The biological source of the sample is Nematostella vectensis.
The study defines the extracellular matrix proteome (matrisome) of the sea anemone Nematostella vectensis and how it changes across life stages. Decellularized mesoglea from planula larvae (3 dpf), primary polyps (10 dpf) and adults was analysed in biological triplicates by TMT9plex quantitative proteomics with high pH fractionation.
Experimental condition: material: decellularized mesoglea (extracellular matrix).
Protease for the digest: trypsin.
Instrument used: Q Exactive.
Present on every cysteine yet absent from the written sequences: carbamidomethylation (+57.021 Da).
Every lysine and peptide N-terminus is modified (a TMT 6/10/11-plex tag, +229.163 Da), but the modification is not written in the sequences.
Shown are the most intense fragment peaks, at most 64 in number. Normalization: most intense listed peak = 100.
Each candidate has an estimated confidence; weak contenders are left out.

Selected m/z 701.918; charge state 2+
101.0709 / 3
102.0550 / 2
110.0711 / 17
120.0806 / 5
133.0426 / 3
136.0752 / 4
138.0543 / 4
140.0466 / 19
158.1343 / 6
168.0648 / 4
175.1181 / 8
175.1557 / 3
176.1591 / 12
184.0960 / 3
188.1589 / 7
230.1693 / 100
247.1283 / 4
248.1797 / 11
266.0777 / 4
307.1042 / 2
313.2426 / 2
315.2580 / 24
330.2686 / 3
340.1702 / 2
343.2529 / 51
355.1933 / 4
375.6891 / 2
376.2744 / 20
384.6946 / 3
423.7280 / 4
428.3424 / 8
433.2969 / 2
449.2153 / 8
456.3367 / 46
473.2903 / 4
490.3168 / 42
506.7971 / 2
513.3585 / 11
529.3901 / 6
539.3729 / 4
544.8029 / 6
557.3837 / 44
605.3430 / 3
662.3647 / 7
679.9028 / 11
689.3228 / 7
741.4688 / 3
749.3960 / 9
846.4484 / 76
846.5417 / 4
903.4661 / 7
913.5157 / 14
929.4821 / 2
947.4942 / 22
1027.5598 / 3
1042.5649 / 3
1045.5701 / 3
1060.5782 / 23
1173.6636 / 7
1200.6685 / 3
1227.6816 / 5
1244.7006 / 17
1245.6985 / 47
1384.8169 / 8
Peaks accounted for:
ion	m/z
y1 +K	376.2744
y2 +N	490.3168
y3 +D	605.3430
y4 +G	662.3647
y5 +S	749.3960
y6 +P	846.4484
y6++	423.7280
y7 +T	947.4942
y8 +L	1060.5782
b1 +L	343.2529
b2 +L	456.3367
b3 +T	557.3837
b5 +PS	741.4688
b7 +GD	913.5157
b8 +N	1027.5598
y2-NH3	473.2903
y7-H2O	929.4821
y8-H2O	1042.5649
b3-H2O	539.3729
a1	315.2580
a2	428.3424
a3	529.3901
whole tag	230.1693
Peptide call: LLTPSGDNK
Confidence in the match: almost certain, 99%
Not ruled out: none close
Intensity explained: 64%
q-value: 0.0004
From protein: DNA-directed RNA polymerase I subunit RPA1 (NEMVEDRAFT_v1g110368, A7S9W9)
Position in protein: 63-71
Species: Nematostella vectensis
Measured neutral mass: 1401.821 Da
Residues the ladder does not order: none